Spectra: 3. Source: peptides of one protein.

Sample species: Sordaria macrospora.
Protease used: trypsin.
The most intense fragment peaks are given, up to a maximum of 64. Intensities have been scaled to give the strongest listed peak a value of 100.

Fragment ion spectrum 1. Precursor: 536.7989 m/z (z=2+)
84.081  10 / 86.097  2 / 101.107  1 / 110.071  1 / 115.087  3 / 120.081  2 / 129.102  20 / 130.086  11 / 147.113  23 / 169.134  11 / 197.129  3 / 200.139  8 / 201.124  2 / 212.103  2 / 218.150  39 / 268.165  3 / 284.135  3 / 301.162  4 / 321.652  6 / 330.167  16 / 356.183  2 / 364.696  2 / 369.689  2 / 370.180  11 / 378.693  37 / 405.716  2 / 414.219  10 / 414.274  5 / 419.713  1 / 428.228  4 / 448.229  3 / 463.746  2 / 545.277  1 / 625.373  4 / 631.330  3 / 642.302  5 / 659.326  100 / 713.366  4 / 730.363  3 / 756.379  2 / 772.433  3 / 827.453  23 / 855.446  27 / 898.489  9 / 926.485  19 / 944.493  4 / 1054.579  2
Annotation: y1 (147.113), y2 (218.150), y4 (414.274), y6 (625.373), y7 (772.433), b3 (301.162), b4 (448.229), b5 (545.277), b6 (659.326), b6(2+) (330.167), b7 (756.379), b7(2+) (378.693), b8 (855.446), b8(2+) (428.228), b9 (926.485), b9(2+) (463.746), y1-18 (129.102), y1-17 (130.086), y2-18 (200.139), y2-17 (201.124), b3-17 (284.135), b6-17 (642.302), b6-17(2+) (321.652), b7-18(2+) (369.689), b7-17(2+) (370.180), b8-17(2+) (419.713), a6 (631.330), a8 (827.453), a9 (898.489), internal-PV-28 (169.134), internal-PV (197.129), internal-PN (212.103), internal-PVA (268.165), imm K-17 (84.081), imm K (101.107), imm F (120.081)
Leading candidate: SGRFPNPVAK (prob. 99%)

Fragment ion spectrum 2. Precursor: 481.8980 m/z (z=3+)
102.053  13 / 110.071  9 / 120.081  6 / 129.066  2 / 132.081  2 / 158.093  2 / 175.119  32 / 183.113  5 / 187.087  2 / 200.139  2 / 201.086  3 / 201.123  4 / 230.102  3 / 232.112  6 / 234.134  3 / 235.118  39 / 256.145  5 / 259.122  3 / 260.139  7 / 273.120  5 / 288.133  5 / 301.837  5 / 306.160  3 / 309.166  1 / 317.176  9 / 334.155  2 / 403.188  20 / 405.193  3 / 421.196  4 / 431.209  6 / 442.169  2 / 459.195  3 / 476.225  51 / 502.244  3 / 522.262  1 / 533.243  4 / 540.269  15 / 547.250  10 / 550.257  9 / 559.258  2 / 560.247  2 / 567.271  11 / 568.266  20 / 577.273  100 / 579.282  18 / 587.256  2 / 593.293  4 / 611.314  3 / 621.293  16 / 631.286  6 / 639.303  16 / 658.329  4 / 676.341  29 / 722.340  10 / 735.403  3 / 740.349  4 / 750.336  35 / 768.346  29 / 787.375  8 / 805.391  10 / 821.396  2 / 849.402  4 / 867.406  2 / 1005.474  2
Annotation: y1 (175.119), y3 (476.225), y4 (577.273), y5 (676.341), y6 (805.391), b2 (235.118), b3 (421.196), b4 (568.266), b5 (639.303), b6 (768.346), b7 (867.406), y1-17 (158.093), y2-17 (273.120), y3-17 (459.195), y3-17(2+) (230.102), y4-18 (559.258), y4-17 (560.247), y5-18 (658.329), y6-18 (787.375), y8-18 (1005.474), b4-18 (550.257), b5-18 (621.293), b6-18 (750.336), b7-18 (849.402), a4 (540.269), a6 (740.349), prec(2+) (722.340), internal-VT-18 (183.113), internal-AE (201.086), internal-VT (201.123), internal-TW-28 (260.139), internal-TW (288.133), internal-WF-28 (306.160), internal-WF (334.155), internal-WFA (405.193), internal-PWF (431.209), internal-PWFA (502.244), internal-PWFAE (631.286), imm H (110.071), imm F (120.081)
Leading candidate: HPWFAEVTWDR (prob. 99%)

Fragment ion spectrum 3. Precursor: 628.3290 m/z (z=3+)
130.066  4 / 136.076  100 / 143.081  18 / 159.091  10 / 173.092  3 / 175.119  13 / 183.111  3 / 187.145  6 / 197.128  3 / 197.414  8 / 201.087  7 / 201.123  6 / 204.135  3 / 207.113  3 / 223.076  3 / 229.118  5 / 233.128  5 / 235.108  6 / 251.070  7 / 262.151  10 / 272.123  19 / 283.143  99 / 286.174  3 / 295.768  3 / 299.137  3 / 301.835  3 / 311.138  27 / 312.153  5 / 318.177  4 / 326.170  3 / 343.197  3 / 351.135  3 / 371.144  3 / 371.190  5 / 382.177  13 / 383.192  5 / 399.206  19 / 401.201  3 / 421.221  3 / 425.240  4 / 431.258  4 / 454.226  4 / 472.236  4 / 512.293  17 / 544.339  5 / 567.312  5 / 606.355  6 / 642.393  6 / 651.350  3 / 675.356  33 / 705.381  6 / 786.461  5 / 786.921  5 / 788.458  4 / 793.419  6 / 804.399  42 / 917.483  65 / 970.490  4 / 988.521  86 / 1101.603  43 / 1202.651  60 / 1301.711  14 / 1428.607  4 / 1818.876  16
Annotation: y1 (175.119), y2 (262.151), y3 (399.206), y4 (512.293), y5 (675.356), y6 (804.399), y7 (917.483), y8 (988.521), y9 (1101.603), y10 (1202.651), y11 (1301.711), y14(2+) (786.921), b2 (311.138), b3 (382.177), a2 (283.143), internal-AA (143.081), internal-AE-28 (173.092), internal-VT-18 (183.111), internal-AE (201.087), internal-VT (201.123), internal-YA-28 (207.113), internal-EV (229.118), internal-YA (235.108), internal-AAE (272.123), internal-TLA (286.174), internal-AAEV (371.190), internal-AEVT (401.201), imm Y (136.076)
Leading candidate: FYAAEVTLALEYLHSR (prob. 99%)

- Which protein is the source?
  cAMP-dependent protein kinase (SMACR_07080, A0A8S8ZHK5).

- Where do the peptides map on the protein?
  SGRFPNPVAK (315-324), FYAAEVTLALEYLHSR (325-340), HPWFAEVTWDR (475-485).

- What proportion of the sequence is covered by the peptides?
  Coverage = 37/534 residues = 7%.